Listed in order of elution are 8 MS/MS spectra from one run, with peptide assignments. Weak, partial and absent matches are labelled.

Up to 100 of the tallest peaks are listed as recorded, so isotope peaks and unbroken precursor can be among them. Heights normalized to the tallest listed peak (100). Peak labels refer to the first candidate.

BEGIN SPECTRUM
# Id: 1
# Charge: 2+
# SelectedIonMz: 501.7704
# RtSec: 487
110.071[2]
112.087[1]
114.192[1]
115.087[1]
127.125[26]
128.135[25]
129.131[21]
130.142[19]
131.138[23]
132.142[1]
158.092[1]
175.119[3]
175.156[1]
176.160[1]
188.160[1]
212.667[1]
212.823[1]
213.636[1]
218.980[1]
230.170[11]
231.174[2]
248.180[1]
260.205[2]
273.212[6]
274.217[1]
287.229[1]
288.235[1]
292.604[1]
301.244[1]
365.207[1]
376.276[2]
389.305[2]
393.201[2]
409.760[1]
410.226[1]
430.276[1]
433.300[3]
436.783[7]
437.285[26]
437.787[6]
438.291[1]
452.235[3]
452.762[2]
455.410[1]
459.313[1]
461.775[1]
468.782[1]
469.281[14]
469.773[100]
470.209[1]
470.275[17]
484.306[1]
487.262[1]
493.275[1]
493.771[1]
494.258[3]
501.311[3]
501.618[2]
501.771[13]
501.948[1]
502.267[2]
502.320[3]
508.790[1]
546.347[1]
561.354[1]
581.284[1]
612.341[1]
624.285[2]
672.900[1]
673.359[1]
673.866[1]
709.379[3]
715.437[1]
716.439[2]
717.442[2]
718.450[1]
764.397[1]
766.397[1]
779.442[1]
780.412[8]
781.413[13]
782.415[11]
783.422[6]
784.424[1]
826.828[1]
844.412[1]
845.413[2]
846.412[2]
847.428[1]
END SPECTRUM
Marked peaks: no ion series assigned
Candidates: unknown

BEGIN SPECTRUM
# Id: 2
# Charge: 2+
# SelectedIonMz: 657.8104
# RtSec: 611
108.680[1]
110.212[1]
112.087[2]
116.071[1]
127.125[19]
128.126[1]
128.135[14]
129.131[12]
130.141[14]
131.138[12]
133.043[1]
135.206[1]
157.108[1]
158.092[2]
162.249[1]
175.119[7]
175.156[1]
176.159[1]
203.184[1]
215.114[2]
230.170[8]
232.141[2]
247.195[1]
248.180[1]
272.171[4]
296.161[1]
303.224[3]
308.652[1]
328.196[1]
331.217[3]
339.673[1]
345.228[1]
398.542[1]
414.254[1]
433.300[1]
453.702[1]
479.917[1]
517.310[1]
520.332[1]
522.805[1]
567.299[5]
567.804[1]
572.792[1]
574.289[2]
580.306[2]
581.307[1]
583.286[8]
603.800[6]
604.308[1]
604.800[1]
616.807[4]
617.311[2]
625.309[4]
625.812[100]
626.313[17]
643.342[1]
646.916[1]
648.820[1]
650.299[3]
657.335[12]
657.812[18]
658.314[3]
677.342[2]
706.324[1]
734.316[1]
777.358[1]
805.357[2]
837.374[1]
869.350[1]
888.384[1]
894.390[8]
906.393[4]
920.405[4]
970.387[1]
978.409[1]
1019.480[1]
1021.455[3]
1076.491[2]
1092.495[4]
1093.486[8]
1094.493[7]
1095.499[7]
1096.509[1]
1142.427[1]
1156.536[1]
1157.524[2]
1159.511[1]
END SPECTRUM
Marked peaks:
precursor-CH4SO++ 625.81
reporter ion 127.13
precursor++ 657.81
precursor-CH4SO++ M+1 626.31
reporter ion 130.14
reporter ion 128.14
reporter ion 131.14
reporter ion 129.13
cleaved tag 230.17
y_1 175.12
y_8-CH4SO 920.41
precursor++ M+1 658.31
a_1 303.22
b_1 331.22
y_2-NH3 215.11
y_1-NH3 158.09
b_5-CH4SO 805.36
y_6 677.34
imm R-NH3 112.09
y_2 232.14
b_3-CH4SO 574.29
b_7-CH4SO 1019.48
y_7 837.37
b_4-CH4SO 734.32
reporter ion 128.13
b_6 970.39
y_1-H2O 157.11
imm C(cam) 133.04
y_3 345.23
y_5 517.31
b_5 869.35
b_2-CH4SO 414.25
y_3-NH3 328.20
Candidates:
#1 [TMT6plex]-TM[Oxidation]C[Carbamidomethyl]C[Carbamidomethyl]ATIGR [high, 90%]
Mods: a TMT 6/10/11-plex tag on the N-terminus, oxidation on M2, carbamidomethylation on C3 and carbamidomethylation on C4
Monoisotopic mass: 1313.6093 Da
Taxon: Gallus gallus
Order taken from the database: none

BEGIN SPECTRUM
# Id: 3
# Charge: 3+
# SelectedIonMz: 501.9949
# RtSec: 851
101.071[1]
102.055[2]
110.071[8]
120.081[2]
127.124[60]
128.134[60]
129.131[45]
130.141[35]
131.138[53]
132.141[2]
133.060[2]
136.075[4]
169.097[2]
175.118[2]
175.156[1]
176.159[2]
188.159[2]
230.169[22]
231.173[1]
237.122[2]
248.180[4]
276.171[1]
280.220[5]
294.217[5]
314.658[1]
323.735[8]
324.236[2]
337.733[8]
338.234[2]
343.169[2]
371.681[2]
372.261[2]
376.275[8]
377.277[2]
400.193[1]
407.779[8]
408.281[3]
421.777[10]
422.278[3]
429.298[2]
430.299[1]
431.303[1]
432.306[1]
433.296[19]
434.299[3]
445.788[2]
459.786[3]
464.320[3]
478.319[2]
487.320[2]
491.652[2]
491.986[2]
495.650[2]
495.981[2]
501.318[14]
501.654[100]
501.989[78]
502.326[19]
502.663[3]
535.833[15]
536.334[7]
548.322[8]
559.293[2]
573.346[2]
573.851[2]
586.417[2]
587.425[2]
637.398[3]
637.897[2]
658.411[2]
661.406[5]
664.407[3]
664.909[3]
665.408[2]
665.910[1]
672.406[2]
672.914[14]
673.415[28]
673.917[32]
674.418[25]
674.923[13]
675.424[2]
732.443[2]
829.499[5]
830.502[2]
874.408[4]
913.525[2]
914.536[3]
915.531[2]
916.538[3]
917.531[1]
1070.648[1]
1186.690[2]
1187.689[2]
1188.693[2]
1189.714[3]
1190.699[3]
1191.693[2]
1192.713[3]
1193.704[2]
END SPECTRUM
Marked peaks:
reporter ion 127.12
reporter ion 128.13
reporter ion 131.14
reporter ion 129.13
reporter ion 130.14
cleaved tag 230.17
y_1 376.28
b_1++ 294.22
b_4++ 459.79
y_3 586.42
reporter ion M+1 132.14
imm E 102.06
y_1 M+1 377.28
cleaved tag M+1 231.17
Candidates:
#1 [TMT6plex]-K[TMT6plex]TTEPLK[TMT6plex] [low, 45%]

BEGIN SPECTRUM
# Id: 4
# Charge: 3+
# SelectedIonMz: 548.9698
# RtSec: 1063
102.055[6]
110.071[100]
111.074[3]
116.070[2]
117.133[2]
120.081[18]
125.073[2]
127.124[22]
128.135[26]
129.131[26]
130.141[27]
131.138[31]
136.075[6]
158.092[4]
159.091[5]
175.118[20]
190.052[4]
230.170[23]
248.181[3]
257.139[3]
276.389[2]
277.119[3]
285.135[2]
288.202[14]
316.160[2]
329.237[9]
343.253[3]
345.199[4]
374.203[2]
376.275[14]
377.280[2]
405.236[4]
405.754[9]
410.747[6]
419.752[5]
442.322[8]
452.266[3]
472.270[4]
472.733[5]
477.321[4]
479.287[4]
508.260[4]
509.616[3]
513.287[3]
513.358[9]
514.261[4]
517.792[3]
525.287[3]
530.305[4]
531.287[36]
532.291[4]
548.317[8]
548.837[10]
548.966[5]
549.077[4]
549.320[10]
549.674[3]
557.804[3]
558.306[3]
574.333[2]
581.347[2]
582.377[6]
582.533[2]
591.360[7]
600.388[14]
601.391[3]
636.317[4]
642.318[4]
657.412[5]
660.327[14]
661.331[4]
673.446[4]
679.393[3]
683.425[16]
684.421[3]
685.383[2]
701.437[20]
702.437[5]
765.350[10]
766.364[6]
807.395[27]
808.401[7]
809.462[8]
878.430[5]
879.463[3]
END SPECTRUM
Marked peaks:
imm H 110.07
y_5 531.29
reporter ion 131.14
y_7 807.40
reporter ion 130.14
reporter ion 128.14
reporter ion 129.13
cleaved tag 230.17
reporter ion 127.12
b_5 701.44
y_1 175.12
imm F 120.08
b_5-H2O 683.43
y_6 660.33
b_4 600.39
b_1 329.24
b_3 513.36
b_2 442.32
y_7 M+1 808.40
b_4-H2O 582.38
b_6-H2O++ 410.75
imm E 102.06
b_6++ 419.75
precursor+++ 548.97
y_8++ 472.73
b_5 M+1 702.44
y_6 M+1 661.33
y_5-NH3 514.26
y_5 M+1 532.29
a_5 673.45
y_1-NH3 158.09
y_6-H2O 642.32
y_5-H2O++ 257.14
b_4 M+1 601.39
b_8++ 557.80
FE internal 277.12
imm H M+1 111.07
b_8++ M+1 558.31
HF internal 285.14
y_3-NH3 316.16
Candidates:
#1 [TMT6plex]-VLASTHFEPTSAR [very high, 98%]
Mods: a TMT 6/10/11-plex tag on the N-terminus
Monoisotopic mass: 1643.8834 Da
Order taken from the database: P9-A12

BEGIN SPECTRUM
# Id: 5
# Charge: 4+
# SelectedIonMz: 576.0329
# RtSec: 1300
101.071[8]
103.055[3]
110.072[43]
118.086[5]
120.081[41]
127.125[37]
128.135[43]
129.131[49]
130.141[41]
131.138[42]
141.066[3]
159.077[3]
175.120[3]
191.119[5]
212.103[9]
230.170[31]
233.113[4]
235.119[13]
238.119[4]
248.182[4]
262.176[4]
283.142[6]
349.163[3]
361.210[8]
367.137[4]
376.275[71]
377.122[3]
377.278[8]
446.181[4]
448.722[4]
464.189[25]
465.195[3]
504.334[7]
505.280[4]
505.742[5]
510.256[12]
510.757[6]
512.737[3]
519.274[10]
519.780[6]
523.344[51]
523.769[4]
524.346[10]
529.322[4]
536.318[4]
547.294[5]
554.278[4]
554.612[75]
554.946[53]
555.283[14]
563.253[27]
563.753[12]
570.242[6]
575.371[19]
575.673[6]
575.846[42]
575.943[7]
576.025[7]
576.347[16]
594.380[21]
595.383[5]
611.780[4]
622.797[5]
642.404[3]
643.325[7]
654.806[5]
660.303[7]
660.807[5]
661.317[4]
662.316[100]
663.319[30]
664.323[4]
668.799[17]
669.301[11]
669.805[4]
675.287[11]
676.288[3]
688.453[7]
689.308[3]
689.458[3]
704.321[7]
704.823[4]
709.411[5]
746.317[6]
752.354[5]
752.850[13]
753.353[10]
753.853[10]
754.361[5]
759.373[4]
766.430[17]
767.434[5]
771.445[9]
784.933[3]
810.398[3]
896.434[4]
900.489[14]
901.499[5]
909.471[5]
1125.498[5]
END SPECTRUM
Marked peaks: no ion series assigned
Candidates: no confident match

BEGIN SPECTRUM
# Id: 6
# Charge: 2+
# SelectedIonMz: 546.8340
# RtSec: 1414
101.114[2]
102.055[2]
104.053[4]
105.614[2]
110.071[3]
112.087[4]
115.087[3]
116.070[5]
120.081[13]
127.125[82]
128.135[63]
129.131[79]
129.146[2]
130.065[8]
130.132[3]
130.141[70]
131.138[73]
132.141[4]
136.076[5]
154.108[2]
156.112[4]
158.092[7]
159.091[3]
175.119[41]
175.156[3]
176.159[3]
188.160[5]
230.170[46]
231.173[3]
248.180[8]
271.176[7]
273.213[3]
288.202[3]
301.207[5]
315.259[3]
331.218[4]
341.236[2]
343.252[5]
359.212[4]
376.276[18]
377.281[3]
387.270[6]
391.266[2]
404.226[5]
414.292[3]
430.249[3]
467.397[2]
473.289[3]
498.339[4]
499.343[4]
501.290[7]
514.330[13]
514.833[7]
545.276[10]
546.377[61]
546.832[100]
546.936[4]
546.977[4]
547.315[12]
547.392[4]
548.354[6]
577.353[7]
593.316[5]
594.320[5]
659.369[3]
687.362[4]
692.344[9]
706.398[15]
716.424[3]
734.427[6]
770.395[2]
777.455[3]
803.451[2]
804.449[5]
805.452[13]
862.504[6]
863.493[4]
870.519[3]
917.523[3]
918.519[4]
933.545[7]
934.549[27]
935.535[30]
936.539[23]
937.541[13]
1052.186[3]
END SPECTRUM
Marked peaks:
precursor++ 546.83
reporter ion 127.13
reporter ion 129.13
reporter ion 131.14
reporter ion 130.14
reporter ion 128.14
cleaved tag 230.17
y_1 175.12
b_4 706.40
y_1-NH3 158.09
b_3 577.35
y_2-NH3 271.18
y_3 387.27
b_1 301.21
imm Y 136.08
imm R-NH3 112.09
reporter ion M+1 132.14
b_2 414.29
a_1 273.21
reporter ion 130.13
y_2 288.20
cleaved tag M+1 231.17
imm E 102.06
reporter ion 129.15
Candidates:
#1 [TMT6plex]-AIYEVLR [moderate, 75%]
#2 [TMT6plex]-ALYEVIR [very low, 5%]
Leucine and isoleucine cannot be told apart here.

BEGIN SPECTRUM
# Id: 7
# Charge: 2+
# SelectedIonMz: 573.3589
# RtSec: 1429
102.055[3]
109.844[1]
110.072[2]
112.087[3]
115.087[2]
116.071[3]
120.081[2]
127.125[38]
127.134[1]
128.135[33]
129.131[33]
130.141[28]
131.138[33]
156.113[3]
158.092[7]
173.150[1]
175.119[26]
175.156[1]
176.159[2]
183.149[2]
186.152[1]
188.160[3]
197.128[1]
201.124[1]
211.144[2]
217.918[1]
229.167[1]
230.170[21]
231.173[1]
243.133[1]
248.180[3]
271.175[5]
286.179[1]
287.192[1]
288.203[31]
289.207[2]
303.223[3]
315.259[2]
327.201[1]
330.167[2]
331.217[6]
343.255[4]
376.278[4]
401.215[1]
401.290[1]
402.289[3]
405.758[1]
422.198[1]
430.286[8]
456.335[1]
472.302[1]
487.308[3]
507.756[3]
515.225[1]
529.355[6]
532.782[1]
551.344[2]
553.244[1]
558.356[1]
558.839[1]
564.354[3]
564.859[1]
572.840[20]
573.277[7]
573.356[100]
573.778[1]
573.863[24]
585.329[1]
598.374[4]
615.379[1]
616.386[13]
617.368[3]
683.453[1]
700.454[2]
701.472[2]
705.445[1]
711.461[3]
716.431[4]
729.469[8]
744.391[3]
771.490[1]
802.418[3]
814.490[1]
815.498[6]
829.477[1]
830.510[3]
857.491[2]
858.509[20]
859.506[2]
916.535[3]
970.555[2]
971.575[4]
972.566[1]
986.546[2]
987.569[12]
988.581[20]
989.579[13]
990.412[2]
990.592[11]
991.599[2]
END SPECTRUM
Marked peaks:
precursor++ 573.36
reporter ion 127.13
reporter ion 131.14
reporter ion 129.13
reporter ion 128.14
y_2 288.20
reporter ion 130.14
y_1 175.12
precursor++ M+1 573.86
cleaved tag 230.17
b_6 858.51
b_4 616.39
b_2 430.29
b_5 729.47
y_1-NH3 158.09
b_3 529.36
b_1 331.22
y_7 815.50
y_2-NH3 271.18
y_6 716.43
b_4-H2O 598.37
b_5-H2O 711.46
precursor-H2O++ 564.35
a_1 303.22
imm E 102.06
a_2 402.29
imm R-NH3 112.09
b_6 M+1 859.51
SLE internal 330.17
a_5 701.47
y_2 M+1 289.21
reporter ion 127.13
precursor-H2O++ M+1 564.86
SL internal 201.12
LE internal 243.13
cleaved tag M+1 231.17
Candidates:
#1 [TMT6plex]-TVVSLELR [high, 95%]
Mods: a TMT 6/10/11-plex tag on the N-terminus
Monoisotopic mass: 1144.7019 Da
Taxon: Gallus gallus
Order taken from the database: none

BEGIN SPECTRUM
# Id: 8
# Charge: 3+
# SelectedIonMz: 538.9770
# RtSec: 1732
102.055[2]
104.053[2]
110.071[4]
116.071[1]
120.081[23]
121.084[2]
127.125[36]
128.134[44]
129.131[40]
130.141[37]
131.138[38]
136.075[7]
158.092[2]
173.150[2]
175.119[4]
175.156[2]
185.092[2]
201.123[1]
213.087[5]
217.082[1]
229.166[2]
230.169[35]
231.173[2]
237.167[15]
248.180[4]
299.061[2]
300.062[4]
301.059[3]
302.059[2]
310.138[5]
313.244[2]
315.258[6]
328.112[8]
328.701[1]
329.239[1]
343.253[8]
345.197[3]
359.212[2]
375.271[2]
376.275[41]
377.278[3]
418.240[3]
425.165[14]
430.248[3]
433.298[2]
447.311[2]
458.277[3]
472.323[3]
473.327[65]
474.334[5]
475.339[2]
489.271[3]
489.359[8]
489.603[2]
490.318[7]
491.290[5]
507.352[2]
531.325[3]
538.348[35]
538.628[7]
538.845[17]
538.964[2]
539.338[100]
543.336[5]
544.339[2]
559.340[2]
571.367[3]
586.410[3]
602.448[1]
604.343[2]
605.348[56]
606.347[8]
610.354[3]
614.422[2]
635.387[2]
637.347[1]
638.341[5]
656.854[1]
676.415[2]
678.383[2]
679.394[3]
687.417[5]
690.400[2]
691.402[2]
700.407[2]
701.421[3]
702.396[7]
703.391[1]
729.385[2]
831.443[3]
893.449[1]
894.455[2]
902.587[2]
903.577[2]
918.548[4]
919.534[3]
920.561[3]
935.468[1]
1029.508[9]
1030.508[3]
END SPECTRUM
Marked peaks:
y_2 473.33
b_3 605.35
reporter ion 128.13
y_1 376.28
reporter ion 129.13
reporter ion 131.14
reporter ion 130.14
reporter ion 127.13
cleaved tag 230.17
imm F 120.08
y_2++ 237.17
DPPD internal 425.17
b_7 1029.51
PDD internal 328.11
b_3 M+1 606.35
b_1 343.25
b_4 702.40
b_2 490.32
a_1 315.26
y_2 M+1 474.33
DP internal 213.09
DPP internal 310.14
y_1 M+1 377.28
y_3 586.41
b_7 M+1 1030.51
DP-CO internal 185.09
cleaved tag M+1 231.17
imm F M+1 121.08
y_2 M+2 475.34
Candidates:
#1 [TMT6plex]-IFDPPDDLPK[TMT6plex] [moderate, 80%]

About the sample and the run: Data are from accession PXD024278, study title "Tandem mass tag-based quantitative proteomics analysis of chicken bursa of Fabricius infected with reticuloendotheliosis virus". The biological source of the sample is Gallus gallus. Conditions of this sample: strain: specific-pathogen-free chicken; material: bursa of Fabricius; fraction: 8. Enzymatic digestion was performed using trypsin. Instrument used: Q Exactive Plus. Fragmentation used: HCD.